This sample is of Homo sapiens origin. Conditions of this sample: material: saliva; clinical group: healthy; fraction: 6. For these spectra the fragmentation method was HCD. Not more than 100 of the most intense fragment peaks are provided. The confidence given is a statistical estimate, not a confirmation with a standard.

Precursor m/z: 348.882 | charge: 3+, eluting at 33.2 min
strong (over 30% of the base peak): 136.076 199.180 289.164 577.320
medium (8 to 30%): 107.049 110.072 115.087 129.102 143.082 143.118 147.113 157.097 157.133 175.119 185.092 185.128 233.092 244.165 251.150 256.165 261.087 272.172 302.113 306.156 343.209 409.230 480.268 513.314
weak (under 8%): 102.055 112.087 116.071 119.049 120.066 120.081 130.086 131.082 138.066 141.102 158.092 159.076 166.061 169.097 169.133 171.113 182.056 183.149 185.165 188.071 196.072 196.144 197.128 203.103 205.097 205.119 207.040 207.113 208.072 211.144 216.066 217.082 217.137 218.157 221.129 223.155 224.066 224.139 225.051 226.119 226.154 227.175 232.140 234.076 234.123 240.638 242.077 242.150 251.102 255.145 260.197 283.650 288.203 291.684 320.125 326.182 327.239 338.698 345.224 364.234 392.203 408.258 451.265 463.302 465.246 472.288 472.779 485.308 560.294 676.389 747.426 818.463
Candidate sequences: {"LLAAVPAHPR": "secure, 99%"}
Modified residues: none
Bond coverage: 8 of 9
Stretches of unproven order: none
Assignments: 110.072 = imm(H); 112.087 = imm(R-NH3); 158.092 = y1-NH3; 175.119 = y1; 199.180 = a2; 205.119 = y3++; 227.175 = b2; 240.638 = y4++; 242.150 = internal AAV; 255.145 = y2-NH3; 256.165 = internal LAA; 272.172 = y2; 289.164 = y5++; 306.156 = internal PAH; 338.698 = y6++; 343.209 = prec-NH3+++; 392.203 = y3-NH3; 409.230 = y3; 480.268 = y4; 560.294 = y5-NH3; 577.320 = y5; 676.389 = y6; 747.426 = y7; 818.463 = y8